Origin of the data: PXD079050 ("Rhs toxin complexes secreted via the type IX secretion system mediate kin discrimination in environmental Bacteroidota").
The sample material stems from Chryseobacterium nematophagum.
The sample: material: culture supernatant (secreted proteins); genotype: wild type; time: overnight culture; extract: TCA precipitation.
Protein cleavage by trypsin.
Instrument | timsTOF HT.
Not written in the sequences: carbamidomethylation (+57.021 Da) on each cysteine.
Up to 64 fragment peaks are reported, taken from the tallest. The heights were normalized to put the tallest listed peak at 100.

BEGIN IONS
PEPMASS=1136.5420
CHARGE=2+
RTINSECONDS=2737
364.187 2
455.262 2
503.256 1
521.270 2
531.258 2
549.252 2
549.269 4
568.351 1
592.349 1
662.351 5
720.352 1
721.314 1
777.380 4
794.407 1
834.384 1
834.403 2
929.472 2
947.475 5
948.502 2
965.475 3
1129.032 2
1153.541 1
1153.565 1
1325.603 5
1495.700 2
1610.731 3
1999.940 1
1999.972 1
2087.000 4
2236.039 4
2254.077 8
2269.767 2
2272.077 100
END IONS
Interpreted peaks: 592.349: y6, 794.407: y8, 965.475: y10, 1153.541: y12, 1325.603: y14, 1495.700: y16, 1610.731: y17, 1999.972: y20, 2087.000: y21, 549.269: b5, 662.351: b6, 777.380: b7, 834.403: b8, 947.475: b9, 531.258: b5-18, 929.472: b9-18, 521.270: a5, 2272.077: precursor, 364.187: internal SYI
Best match: GQSYIIDGIGDSTGNSDGFIGAK [99%]
Modifications: none
Monoisotopic mass: 2271.0655 Da
Mass error: +1.7 ppm
Intensity explained: 84%
Cleavages seen: 11 of 22
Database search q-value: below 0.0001
From protein: Gliding motility protein (D1632_17910, A0A3M7L619)
Residues whose order the peaks leave open: G1-Q2, Y4-I5, G10-D11, S12-T13, G14-N15, S16-D17, G18-K23